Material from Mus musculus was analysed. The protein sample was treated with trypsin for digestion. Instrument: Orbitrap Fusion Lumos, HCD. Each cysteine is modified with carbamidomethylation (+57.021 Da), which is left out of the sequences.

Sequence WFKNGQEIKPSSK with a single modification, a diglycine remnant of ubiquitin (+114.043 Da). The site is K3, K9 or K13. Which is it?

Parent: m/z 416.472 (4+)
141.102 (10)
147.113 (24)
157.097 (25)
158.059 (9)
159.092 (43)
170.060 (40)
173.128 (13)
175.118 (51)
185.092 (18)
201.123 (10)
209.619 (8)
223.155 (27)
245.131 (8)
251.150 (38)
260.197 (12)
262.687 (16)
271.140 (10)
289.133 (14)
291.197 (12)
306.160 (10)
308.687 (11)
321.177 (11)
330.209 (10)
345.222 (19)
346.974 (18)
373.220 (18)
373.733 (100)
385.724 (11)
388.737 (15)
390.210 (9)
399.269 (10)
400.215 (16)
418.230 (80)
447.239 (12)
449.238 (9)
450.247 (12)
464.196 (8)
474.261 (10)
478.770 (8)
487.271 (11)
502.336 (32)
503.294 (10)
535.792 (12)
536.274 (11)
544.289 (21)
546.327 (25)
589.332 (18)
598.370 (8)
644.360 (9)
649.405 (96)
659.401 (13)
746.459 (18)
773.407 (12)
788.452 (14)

Putting the modification on K3 matches y(5) at 546.327, y(6) at 659.401 and y(7) at 788.452; putting it on K9 does not. It is K3, and not K13, that fits y(1) at 147.113, y(4) at 418.230 and y(5) at 546.327. K3 is the modified position, so the peptide reads WFK[GG]NGQEIKPSSK.

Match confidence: very strong, 99%
What each peak is: y(1) 147.113 | imm. W 159.092 | y(4)²⁺ 209.619 | a(2) 306.160 | y(3) 321.177 | y(6)²⁺ 330.209 | y(7)-H2O²⁺ 385.724 | y(4)-H2O 400.215 | y(4) 418.230 | y(8)-NH3²⁺ 450.247 | y(9)²⁺ 487.271 | y(10)²⁺ 544.289 | y(5) 546.327 | y(6) 659.401 | y(7) 788.452